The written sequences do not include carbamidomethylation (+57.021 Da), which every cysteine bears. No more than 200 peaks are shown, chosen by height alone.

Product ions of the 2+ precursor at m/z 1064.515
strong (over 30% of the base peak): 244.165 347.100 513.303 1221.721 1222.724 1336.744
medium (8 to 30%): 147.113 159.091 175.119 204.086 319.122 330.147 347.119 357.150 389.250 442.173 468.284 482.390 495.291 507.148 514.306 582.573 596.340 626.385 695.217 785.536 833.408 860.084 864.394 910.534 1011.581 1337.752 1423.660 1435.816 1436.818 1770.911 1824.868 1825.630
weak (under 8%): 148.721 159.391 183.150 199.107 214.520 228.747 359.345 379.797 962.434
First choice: GECWCVDPLTGVQIPATPK, 0.99
Modified residues: only the fixed ones; Chemical formula: C93H146N24O29S2; Cleavages seen: 10 of 18; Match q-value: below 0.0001; Measured neutral mass: 2127.015 Da
Interpreted peaks: 147.113 is y1, 159.091 is imm. W, 199.107 is internal TP, 244.165 is y2, 319.122 is internal CW-CO, 347.100 is b3, 347.119 is internal CW, 468.284 is internal PLTGV, 495.291 is y5-H2O, 507.148 is internal CWC, 513.303 is y5, 514.306 is y5 iso1, 596.340 is internal PLTGVQ, 626.385 is y6, 910.534 is y9, 1011.581 is y10, 1221.721 is y12, 1222.724 is y12 iso1, 1336.744 is y13, 1337.752 is y13 iso1, 1435.816 is y14, 1436.818 is y14 iso1

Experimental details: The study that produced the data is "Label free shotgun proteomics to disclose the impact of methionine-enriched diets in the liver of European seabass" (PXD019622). Biological source: Dicentrarchus labrax. Sample details: material: liver; time: 85 days of feeding. Digestion was done with trypsin. These spectra were measured on Q Exactive.